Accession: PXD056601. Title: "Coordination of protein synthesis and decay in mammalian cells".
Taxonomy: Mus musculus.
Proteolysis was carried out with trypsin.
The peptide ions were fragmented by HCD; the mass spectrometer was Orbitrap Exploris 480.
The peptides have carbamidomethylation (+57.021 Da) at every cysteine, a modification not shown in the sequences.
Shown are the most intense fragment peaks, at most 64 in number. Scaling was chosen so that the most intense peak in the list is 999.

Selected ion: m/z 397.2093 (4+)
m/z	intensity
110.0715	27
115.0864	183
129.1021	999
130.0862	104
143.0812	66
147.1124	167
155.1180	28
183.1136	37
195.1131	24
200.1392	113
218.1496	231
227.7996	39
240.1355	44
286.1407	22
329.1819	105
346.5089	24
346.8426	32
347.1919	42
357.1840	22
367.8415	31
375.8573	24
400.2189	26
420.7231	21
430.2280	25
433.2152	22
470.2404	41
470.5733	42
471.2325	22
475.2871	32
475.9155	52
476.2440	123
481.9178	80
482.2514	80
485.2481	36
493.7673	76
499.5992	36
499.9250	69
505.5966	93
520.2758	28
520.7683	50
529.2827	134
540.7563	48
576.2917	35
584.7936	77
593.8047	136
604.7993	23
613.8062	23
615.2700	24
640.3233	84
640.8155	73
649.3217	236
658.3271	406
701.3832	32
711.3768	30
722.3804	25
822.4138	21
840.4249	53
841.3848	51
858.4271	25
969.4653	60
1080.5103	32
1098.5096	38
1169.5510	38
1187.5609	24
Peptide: AAKEEAERPEKEAK
Match probability: 99%
Elemental formula: C66H112N20O25 | Calculated monoisotopic mass: 1584.8107 Da | Mass error: -1.7 ppm | Explained intensity: 70% | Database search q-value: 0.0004 | Taxon: Mus musculus | Order not fixed by the main ion series: E7-R8, P9-E10
Fragment assignments: a2 = 115.0864, y1-18 = 129.1021, y1-17 = 130.0862, b2 = 143.0812, y1 = 147.1124, y2-18 = 200.1392, y2 = 218.1496, y3-18 = 329.1819, y3 = 347.1919, b4 = 400.2189, y4 = 475.2871, y12^3+ = 481.9178, y12^3+ isotope = 482.2514, y8-17^2+ = 485.2481, y8^2+ = 493.7673, y13^3+ = 505.5966, y9-18^2+ = 520.2758, y9-17^2+ = 520.7683, y9^2+ = 529.2827, y10-18^2+ = 584.7936, y10^2+ = 593.8047, y11-18^2+ = 649.3217, y11^2+ = 658.3271, y6 = 701.3832, y12^2+ = 722.3804